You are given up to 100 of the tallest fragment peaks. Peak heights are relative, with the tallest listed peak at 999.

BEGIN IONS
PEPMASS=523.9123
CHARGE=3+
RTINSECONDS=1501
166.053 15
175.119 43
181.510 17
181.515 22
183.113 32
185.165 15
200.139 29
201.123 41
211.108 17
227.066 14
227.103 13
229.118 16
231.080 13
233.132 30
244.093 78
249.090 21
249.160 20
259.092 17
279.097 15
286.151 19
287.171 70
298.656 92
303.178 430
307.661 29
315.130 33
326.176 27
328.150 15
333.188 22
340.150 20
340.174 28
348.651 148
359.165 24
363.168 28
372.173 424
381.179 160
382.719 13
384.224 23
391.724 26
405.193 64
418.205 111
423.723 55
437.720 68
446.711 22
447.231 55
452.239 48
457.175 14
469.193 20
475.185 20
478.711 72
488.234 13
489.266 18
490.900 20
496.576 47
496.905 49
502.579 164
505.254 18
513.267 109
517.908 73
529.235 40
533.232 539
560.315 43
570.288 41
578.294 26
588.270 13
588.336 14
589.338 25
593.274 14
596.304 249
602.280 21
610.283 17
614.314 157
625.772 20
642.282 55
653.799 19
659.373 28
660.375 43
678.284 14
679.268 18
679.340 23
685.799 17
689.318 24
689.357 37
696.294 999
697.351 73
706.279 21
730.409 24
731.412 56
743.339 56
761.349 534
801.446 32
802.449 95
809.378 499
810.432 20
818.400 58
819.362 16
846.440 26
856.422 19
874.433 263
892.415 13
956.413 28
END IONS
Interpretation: KASPETM(ox)IYDDQR
Certainty: 0.99
PTMs: oxidation on M7 | Theoretical neutral mass: 1568.7141 Da | Precursor mass error: +0.6 ppm | Share of listed intensity explained: 81% | Cleavages seen: 11 of 12 | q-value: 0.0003 | Protein's organism: Chlamydomonas reinhardtii | Neutral mass: 1568.715 Da
Labelled peaks:
696.294 → y5
533.232 → y4
761.349 → b7
809.378 → y6
303.178 → y2
372.173 → b7-18^2+
874.433 → b8
596.304 → b6-18
502.579 → precursor-64^3+
381.179 → b7^2+
614.314 → b6
348.651 → y5^2+
418.205 → y3
513.267 → b5
298.656 → b6-18^2+
244.093 → int(DQ)
517.908 → precursor-18^3+
697.351 → b7-64
478.711 → y7^2+
287.171 → b3
437.720 → b8^2+
405.193 → y6^2+
743.339 → b7-18
642.282 → y10^2+
175.119 → y1
529.235 → y8^2+
183.113 → b2-17
200.139 → b2
307.661 → b6^2+
956.413 → y7
846.440 → a8
384.224 → b4
446.711 → y7-64^2+
249.090 → int(TM(ox))
475.185 → int(PETM(ox))
625.772 → b11-17^2+
810.432 → b8-64
653.799 → y11-64^2+
286.151 → y2-17
856.422 → b8-18
679.268 → y5-17
685.799 → y11^2+
610.283 → y10-64^2+
279.097 → int(YD)
328.150 → int(PET)
678.284 → y5-18
227.103 → int(PE)
892.415 → y7-64
231.080 → int(TM(ox)-18)
588.270 → int(PETM(ox)I)

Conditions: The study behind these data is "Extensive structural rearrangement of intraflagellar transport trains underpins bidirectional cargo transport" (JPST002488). The sample derives from Chlamydomonas reinhardtii. Recorded for this sample: strain: CC-4422 (dhc1b-3, mt+); genotype: dhc1b-3 temperature-sensitive dynein-2 heavy chain mutant; material: cilia; treatment: 34 °C for 10 hours, in situ DSSO cross-linking; medium: Tris-acetate-phosphate (TAP); extract: DSSO cross-linked peptides, size exclusion chromatography fraction; fraction: SEC B12. enzyme=trypsin. Acquired on Orbitrap Eclipse.